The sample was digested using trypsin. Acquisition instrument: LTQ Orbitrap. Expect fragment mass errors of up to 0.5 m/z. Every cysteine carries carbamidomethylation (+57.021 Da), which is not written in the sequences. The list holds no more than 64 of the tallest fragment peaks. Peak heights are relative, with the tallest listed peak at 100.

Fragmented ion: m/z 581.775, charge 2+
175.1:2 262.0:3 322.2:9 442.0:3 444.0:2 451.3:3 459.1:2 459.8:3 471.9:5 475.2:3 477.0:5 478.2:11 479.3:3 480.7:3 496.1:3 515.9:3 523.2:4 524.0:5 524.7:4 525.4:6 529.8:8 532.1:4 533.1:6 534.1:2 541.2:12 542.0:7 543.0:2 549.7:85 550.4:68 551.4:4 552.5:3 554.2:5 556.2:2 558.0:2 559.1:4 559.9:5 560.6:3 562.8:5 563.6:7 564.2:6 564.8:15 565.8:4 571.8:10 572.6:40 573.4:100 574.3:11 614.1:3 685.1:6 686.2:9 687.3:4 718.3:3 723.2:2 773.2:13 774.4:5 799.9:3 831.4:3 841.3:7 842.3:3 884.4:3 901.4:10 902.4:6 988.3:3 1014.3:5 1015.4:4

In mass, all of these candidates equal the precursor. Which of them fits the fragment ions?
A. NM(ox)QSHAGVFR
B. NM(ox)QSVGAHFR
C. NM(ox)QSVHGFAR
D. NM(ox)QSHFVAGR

A, sequence NM(ox)QSHAGVFR. Looking at matched b and y ions, we get 15 for A, 12 for B, 10 for C and 11 for D.

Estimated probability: 0.99
Peak annotations:
549.7 → y5
572.6 → precursor-H2O++
773.2 → y7
478.2 → y4
901.4 → y8
686.2 → y6
322.2 → y2
841.3 → b8
685.1 → b6
902.4 → y8 iso1
774.4 → y7 iso1
477.0 → b4
687.3 → y6 iso1
988.3 → b9
262.0 → b2
479.3 → y4 iso1
842.3 → b8 iso1
884.4 → y8-NH3
614.1 → b5
175.1 → y1
459.1 → b4-H2O